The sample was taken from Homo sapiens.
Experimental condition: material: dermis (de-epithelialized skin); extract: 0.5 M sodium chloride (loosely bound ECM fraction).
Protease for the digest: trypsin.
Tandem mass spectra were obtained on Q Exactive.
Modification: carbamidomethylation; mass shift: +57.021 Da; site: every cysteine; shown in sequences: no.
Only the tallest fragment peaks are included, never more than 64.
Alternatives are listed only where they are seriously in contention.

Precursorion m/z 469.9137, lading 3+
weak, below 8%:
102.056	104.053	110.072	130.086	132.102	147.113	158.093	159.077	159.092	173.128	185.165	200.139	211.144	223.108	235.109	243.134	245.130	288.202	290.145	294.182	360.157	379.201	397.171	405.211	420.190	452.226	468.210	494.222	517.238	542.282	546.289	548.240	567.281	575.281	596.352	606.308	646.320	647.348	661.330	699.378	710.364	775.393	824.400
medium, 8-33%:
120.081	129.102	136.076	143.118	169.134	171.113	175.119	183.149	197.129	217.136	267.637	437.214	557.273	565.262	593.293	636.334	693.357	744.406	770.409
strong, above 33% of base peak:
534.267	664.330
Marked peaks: 175.119 = y1, 290.145 = y2, 437.214 = y3, 534.267 = y4, 267.637 = y4²⁺, 647.348 = y5, 744.406 = y6, 606.308 = y11²⁺, 197.129 = b2, 294.182 = b3, 593.293 = b6, 664.330 = b7, 158.093 = y1-NH3, 420.190 = y3-NH3, 517.238 = y4-NH3, 575.281 = b6-H2O, 646.320 = b7-H2O, 169.134 = a2, 636.334 = a7, 183.149 = internal PL-CO, 211.144 = internal PL, 245.130 = internal PF, 360.157 = internal PFD, 379.201 = internal PPPS, 397.171 = internal PPSD, 468.210 = internal PPSDA, 494.222 = internal PPPSD, 565.262 = internal PPPSDA, 120.081 = imm(F)
Leading candidate: VPPPSDAPLPFDR (near certain)
Mods: none
Theoretical neutral mass: 1406.7194 Da
Error: -0.1 ppm
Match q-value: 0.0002
From protein: Complement C1q tumor necrosis factor-related protein 5 (C1QTNF5, Q9BXJ0)
Residues: 115-127
Organism: Homo sapiens
Precursor neutral mass: 1406.719 Da